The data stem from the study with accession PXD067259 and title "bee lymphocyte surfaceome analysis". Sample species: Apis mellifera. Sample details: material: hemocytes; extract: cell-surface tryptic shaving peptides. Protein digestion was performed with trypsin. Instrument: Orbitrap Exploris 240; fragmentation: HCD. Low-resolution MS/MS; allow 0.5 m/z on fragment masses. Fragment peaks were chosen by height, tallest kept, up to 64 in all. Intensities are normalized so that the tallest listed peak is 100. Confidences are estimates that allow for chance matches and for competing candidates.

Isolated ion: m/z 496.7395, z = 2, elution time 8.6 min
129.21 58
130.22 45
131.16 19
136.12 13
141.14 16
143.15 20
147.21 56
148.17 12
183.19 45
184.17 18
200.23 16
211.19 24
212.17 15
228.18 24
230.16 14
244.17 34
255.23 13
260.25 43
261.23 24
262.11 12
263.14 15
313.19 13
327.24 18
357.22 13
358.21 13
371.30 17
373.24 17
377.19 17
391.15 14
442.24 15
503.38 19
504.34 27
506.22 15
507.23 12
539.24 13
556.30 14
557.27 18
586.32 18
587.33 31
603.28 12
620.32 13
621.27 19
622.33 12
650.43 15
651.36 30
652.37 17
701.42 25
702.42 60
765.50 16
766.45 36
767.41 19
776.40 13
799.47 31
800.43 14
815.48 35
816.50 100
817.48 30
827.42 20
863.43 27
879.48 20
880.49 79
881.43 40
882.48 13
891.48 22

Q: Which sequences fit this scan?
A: INDM[+15.9949]NELK (99%)

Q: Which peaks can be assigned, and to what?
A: 147.21: y1 +K, 260.25: y2 +L, 503.38: y4 +NE, 650.43: y5 +M[+15.9949], 765.50: y6 +D, 879.48: y7 +N, 228.18: b2 +IN, 129.21: y1-H2O, 371.30: y3-H2O, 211.19: b2-NH3, 586.32: b5-H2O, 200.23: a2